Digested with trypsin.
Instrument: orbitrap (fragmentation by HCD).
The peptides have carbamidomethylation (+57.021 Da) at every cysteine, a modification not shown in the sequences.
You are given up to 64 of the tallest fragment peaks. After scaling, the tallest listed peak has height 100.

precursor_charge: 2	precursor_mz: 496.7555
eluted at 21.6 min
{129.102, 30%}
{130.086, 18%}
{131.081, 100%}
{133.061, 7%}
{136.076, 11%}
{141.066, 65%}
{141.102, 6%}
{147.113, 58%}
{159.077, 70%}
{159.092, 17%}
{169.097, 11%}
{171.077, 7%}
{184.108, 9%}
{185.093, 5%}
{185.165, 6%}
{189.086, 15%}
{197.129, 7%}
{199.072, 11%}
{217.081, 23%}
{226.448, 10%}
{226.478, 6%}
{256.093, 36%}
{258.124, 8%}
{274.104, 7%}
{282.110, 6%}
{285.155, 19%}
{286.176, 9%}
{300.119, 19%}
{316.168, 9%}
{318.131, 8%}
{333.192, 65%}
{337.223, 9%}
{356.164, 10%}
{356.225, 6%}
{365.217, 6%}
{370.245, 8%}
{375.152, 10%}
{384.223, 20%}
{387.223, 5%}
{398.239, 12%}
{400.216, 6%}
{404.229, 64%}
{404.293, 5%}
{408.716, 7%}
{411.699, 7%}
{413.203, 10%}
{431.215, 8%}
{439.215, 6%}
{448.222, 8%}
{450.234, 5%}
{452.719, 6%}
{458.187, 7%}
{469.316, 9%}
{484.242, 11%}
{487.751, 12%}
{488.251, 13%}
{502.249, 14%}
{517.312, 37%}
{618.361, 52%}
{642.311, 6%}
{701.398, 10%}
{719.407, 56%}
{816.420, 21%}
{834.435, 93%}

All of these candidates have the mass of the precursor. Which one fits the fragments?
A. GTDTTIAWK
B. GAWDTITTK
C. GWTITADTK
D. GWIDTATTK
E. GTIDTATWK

Candidate A. b and y ions that find a matching peak: 10 for A, 1 for B, 1 for C, 1 for D and 4 for E.

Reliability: 0.99
Matched peaks: 147.113 = y1; 333.192 = y2; 404.229 = y3; 517.312 = y4; 618.361 = y5; 719.407 = y6; 834.435 = y7; 159.077 = b2; 274.104 = b3; 375.152 = b4; 129.102 = y1-H2O; 130.086 = y1-NH3; 316.168 = y2-NH3; 701.398 = y6-H2O; 816.420 = y7-H2O; 408.716 = y7-H2O(2+); 141.066 = b2-H2O; 256.093 = b3-H2O; 458.187 = b5-H2O; 642.311 = b7-H2O; 131.081 = a2; 487.751 = parent-H2O(2+); 189.086 = int TD-CO; 199.072 = int TD-H2O; 217.081 = int TD; 258.124 = int AW; 286.176 = int TIA; 300.119 = int TDT-H2O; 318.131 = int TDT; 387.223 = int TTIA; 431.215 = int DTTI; 159.092 = immonium W; 488.251 = parent-H2O(2+) 13C